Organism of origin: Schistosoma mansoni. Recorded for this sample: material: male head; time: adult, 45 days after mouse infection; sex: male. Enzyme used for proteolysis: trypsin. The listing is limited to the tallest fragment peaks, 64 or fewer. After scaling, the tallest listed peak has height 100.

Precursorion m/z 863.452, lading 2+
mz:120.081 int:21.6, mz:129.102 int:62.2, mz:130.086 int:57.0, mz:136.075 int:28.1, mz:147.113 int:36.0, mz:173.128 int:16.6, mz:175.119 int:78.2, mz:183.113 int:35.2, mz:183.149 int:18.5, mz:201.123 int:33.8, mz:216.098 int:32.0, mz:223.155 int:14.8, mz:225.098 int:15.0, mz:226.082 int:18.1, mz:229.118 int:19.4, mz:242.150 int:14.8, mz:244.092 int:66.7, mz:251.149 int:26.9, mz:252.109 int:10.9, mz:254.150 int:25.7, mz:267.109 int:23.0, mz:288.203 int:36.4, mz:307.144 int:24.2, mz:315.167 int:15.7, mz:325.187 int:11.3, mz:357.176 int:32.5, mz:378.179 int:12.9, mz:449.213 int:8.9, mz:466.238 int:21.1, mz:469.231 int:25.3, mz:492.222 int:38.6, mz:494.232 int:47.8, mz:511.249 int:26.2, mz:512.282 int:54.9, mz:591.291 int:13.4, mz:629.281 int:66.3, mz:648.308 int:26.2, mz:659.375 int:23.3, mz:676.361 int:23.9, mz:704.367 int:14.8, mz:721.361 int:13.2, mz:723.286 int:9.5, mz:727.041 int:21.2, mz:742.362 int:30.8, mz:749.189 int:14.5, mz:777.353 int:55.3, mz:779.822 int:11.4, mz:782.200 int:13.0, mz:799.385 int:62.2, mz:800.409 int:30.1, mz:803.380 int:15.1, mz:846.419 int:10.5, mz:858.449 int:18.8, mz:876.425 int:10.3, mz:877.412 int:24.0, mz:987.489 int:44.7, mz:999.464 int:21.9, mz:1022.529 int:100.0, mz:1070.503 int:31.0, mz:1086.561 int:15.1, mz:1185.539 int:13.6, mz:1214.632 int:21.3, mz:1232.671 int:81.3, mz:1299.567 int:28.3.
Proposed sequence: NEIHPIPLNADHEVK
Confidence: 99%
Mods: none
Molecular formula: C76H120N22O24
Calculated mass: 1724.8846 Da
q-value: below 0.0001
Precursor neutral mass: 1724.889 Da
Fragment matches: y(1) 147.113; y(4) 512.282; y(9) 1022.529; y(11) 1232.671; b(2) 244.092; b(3) 357.176; b(4) 494.232; b(5) 591.291; b(6) 704.367; b(11) 1214.632; y(1)-18 129.102; y(1)-17 130.086; y(12)-18^2 676.361; b(2)-18 226.082; a(2) 216.098; a(4) 466.238; int PLN 325.187; int PLNAD 511.249; int PLNADH 648.308